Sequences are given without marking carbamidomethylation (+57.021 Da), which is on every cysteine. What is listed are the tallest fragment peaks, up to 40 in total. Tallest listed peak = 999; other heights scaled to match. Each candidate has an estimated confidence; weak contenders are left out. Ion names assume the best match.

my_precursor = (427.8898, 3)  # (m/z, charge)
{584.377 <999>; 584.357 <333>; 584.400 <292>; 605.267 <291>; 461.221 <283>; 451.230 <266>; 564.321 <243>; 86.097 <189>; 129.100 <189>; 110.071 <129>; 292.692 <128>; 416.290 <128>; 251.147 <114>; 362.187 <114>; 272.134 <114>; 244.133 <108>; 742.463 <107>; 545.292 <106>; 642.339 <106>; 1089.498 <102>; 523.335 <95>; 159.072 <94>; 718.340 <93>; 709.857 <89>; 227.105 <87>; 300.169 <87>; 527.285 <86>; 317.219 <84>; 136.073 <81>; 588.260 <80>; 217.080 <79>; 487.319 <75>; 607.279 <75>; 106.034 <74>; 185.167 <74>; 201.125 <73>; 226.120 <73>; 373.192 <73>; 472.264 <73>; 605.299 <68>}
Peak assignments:
* 461.221 = y4
* 605.267 = y6
* 251.147 = b2
* 451.230 = b4
* 226.120 = b4++
* 564.321 = b5
* 362.187 = b3-H2O
* 86.097 = L/I immonium
* 110.071 = H immonium
Rank 1: HIEALLGSPCGK
Reliability: probable, 90%
Modified residues: only the fixed ones | Molecular formula: C55H92N16O17S | Precursor mass error: -5.6 ppm | Matched intensity: 29% | Backbone bonds with an ion: 5 of 11 | Taxon: Homo sapiens

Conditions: The specimen is from Homo sapiens. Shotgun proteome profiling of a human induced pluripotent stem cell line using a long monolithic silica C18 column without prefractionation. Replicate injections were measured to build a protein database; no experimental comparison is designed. Digestion protease: trypsin. These spectra were measured on TripleTOF 5600.